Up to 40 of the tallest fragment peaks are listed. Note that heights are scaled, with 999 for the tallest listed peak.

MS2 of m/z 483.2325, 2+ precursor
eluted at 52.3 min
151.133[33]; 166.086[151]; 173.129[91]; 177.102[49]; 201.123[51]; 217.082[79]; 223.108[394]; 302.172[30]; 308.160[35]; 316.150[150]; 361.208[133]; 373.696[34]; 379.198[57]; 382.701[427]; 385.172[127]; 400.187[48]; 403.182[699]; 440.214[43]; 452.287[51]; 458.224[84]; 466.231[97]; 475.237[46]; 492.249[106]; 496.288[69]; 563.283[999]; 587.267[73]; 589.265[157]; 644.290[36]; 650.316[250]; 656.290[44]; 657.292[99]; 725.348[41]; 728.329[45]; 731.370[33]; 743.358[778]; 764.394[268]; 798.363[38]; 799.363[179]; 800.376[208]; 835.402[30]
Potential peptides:
- SEVSPSGVGF, probability 99%
Modifications: none | Bond coverage: 8 of 9 | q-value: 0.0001 | From protein: Aftiphilin (AFTPH, Q6ULP2) | Protein positions: 35-44 | Taxon: Homo sapiens | Precursor neutral mass: 964.450 Da
Marked peaks: y1 = 166.086 | b2 = 217.082 | y2 = 223.108 | b3 = 316.150 | y4 = 379.198 | b4-H2O = 385.172 | b4 = 403.182 | y5 = 466.231 | y6 = 563.283 | b6 = 587.267 | b7 = 644.290 | y7 = 650.316 | b8-H2O = 725.348 | y8-H2O = 731.370 | b8 = 743.358 | b9 = 800.376

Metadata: The sample material stems from Homo sapiens. Sample details: material: CD34-enriched hematopoietic progenitor cells from mobilized blood; clinical group: benign (no hematological malignancy); extract: HLA class I peptides (W6/32 immunoaffinity); method: nano-LC-MS/MS, Orbitrap Fusion Lumos, CID, positive. Proteolytic digestion was not part of the sample preparation. Peptides were fragmented with CID.